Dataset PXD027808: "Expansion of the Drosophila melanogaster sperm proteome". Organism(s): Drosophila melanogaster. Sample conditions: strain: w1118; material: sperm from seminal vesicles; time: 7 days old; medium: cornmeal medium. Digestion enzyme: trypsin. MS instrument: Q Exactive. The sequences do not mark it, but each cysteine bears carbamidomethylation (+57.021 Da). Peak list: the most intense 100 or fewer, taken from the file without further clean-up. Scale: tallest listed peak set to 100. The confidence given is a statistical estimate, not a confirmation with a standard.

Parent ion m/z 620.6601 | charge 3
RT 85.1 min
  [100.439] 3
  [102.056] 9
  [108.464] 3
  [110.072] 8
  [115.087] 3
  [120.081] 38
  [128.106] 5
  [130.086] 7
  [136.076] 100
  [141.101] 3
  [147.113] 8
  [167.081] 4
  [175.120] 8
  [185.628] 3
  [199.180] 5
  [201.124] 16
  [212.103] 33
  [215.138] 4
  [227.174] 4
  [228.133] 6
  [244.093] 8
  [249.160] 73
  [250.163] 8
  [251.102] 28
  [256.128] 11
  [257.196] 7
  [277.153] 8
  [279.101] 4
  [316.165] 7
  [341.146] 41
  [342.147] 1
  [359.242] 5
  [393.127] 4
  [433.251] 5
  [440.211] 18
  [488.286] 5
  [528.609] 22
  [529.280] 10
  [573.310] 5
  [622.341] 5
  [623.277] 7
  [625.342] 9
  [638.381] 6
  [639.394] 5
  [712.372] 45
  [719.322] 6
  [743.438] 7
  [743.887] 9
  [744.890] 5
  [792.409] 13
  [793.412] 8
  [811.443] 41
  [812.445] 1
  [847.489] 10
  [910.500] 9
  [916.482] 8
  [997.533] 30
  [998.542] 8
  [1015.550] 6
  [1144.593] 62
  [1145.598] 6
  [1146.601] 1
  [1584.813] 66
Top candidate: YLPNEVFSVVSHELAR
Match confidence: almost certain
Close rivals: n/a
Mods: none | Formula: C85H130N22O25 | Theoretical neutral mass: 1858.9577 Da | Precursor error: +0.4 ppm | Source protein: Malic enzyme like-2, isoform A (Menl-2, A1ZAF6) | Protein positions: 494-509 | Neutral mass: 1858.958 Da | Order not fixed by the main ion series: Y1-L2, N4-E5, L14-A15
Fragment ions: 102.056 immonium E, 110.072 immonium H, 120.081 immonium F, 136.076 immonium Y, 175.120 y(1), 212.103 internal PN, 244.093 internal NE, 249.160 a(2), 250.163 a(2) 13C, 277.153 b(2), 341.146 internal PNE, 342.147 internal PNE 13C, 359.242 y(3), 440.211 internal PNEV, 488.286 y(4), 528.609 y(14)+++, 622.341 y(11)++, 625.342 y(5), 712.372 y(6), 743.887 y(13)++, 792.409 y(14)++, 811.443 y(7), 812.445 y(7) 13C, 910.500 y(8), 997.533 y(9), 998.542 y(9) 13C, 1144.593 y(10), 1145.598 y(10) 13C, 1146.601 y(10) 13C2